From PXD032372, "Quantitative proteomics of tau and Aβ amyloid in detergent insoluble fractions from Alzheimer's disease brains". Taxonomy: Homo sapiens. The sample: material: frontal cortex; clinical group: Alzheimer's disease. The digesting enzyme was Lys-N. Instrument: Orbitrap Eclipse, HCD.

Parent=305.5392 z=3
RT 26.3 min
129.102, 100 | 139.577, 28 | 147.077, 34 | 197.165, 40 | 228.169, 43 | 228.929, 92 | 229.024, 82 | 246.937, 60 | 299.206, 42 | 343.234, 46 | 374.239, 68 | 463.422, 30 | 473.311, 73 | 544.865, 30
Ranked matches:
1. KTLVVKVQ, very likely, 95%
Intensity explained: 29%; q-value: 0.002; Observed mass: 913.596 Da; Order not fixed by the main ion series: K1-L3, K6-V7
Fragment annotation:
* 147.077 = y1
* 343.234 = b3
* 374.239 = y3
* 473.311 = y4